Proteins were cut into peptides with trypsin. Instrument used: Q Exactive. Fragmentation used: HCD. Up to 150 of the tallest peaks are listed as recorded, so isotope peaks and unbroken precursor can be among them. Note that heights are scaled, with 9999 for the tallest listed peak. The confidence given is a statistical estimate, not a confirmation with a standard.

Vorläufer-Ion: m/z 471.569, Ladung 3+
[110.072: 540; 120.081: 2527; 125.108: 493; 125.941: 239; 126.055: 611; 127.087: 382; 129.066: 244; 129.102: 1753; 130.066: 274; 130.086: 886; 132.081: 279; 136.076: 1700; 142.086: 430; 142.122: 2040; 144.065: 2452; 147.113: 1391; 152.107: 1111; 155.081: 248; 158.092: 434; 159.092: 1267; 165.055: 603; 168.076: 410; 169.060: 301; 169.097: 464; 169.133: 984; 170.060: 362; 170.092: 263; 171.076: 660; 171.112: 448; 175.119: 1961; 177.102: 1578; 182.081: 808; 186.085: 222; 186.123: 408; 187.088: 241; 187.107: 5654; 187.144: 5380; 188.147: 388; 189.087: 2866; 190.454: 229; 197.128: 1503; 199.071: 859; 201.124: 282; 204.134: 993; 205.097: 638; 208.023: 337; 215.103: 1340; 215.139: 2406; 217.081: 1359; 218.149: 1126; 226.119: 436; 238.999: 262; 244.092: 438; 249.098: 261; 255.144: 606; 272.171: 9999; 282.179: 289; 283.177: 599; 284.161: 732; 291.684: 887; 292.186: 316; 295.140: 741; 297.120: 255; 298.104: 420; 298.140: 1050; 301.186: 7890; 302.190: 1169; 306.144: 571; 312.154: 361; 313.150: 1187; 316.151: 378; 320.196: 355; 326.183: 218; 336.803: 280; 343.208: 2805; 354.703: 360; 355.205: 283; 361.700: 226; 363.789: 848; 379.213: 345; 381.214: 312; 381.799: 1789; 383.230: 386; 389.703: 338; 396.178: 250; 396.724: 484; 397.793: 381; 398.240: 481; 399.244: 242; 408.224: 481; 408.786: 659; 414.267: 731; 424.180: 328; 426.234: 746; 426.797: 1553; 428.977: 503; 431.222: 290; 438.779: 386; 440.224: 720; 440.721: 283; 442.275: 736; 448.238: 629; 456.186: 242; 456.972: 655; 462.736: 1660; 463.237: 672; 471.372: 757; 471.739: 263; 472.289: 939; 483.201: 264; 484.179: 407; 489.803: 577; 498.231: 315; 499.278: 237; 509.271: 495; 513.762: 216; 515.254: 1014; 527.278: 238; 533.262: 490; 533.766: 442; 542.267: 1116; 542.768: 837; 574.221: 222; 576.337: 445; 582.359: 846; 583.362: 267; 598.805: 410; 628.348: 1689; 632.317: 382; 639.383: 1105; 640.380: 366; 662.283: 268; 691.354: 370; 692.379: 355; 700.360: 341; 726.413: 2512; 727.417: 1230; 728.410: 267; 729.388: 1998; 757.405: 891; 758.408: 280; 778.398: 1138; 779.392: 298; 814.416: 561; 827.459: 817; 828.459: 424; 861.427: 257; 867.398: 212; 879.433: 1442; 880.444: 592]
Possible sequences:
#1 DTLGFTSDKTEAK, 0.99
Elemental formula: C60H97N15O24
Explained intensity: 17%
Backbone bonds with an ion: 10 of 12
Protein's organism: Verticillium dahliae
Neutral mass: 1411.685 Da
Fragment ions:
y1	147.113
y2	218.149
y4	448.238
y5	576.337
y6	691.354
y7	778.398
y7++	389.703
y8	879.433
y8++	440.224
y9++	513.762
y10++	542.267
y11++	598.805
b2	217.081
y1-H2O	129.102
y1-NH3	130.086
y2-NH3	201.124
y8-H2O	861.427
y8-H2O++	431.222
y10-H2O++	533.262
b2-H2O	199.071
b3-H2O	312.154
a2	189.087
imm. F	120.081
y10-H2O++ isotope	533.766
y10++ isotope	542.768
y8 isotope	880.444